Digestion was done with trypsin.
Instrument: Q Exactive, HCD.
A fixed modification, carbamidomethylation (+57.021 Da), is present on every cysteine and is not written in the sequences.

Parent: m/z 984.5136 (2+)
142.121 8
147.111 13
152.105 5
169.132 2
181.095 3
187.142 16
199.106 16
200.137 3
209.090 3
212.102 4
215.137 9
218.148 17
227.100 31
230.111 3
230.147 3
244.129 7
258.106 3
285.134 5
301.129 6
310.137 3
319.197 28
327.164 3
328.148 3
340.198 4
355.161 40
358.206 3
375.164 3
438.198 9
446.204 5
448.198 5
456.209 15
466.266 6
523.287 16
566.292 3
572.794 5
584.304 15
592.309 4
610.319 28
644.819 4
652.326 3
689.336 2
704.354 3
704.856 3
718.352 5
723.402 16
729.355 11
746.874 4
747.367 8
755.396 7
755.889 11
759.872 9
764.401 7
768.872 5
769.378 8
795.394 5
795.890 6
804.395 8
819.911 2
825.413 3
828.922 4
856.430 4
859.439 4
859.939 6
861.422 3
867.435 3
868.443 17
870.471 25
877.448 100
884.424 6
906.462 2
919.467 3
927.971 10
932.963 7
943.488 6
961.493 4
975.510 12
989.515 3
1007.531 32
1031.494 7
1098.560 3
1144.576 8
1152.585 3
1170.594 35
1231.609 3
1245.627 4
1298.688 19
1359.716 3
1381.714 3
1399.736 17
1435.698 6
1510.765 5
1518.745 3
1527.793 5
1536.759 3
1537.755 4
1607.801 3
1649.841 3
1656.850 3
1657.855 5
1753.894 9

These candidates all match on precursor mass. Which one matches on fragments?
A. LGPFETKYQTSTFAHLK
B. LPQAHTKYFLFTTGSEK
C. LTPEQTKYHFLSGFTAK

LTPEQTKYHFLSGFTAK, listed as C.

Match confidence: almost certain, 99%
Annotated peaks:
- 147.111: y1
- 181.095: internal-TP-H2O
- 187.142: a2
- 199.106: internal-TP
- 200.137: y2-H2O
- 209.090: internal-PE-H2O
- 212.102: internal-QT-H2O
- 215.137: b2
- 218.148: y2
- 227.100: internal-PE
- 230.111: internal-QT
- 230.147: internal-TK
- 258.106: internal-EQ
- 285.134: internal-HF
- 301.129: internal-YH
- 310.137: internal-TPE-H2O
- 319.197: y3
- 328.148: internal-TPE
- 340.198: internal-QTK-H2O
- 355.161: internal-PEQ
- 358.206: internal-QTK
- 448.198: internal-YHF
- 456.209: internal-TPEQ
- 466.266: y4
- 523.287: y5
- 584.304: internal-PEQTK
- 592.309: y6-H2O
- 610.319: y6
- 652.326: b6-H2O
- 723.402: y7
- 747.367: internal-PEQTKY
- 755.396: y13-H2O++
- 755.889: y13-NH3++
- 764.401: y13++
- 819.911: y14-H2O++
- 825.413: b14++
- 828.922: y14++
- 867.435: b15-NH3++
- 868.443: y15-H2O++
- 870.471: y8
- 877.448: y15++
- 919.467: y16-NH3++
- 927.971: y16++
- 943.488: b8-H2O
- 961.493: b8
- 975.510: parent-H2O++
- 989.515: y9-H2O
- 1007.531: y9
- 1098.560: b9
- 1152.585: y10-H2O
- 1170.594: y10
- 1245.627: b10
- 1298.688: y11
- 1381.714: y12-H2O
- 1399.736: y12
- 1510.765: y13-NH3
- 1527.793: y13
- 1649.841: b14
- 1656.850: y14
- 1657.855: y14 isotope
- 1753.894: y15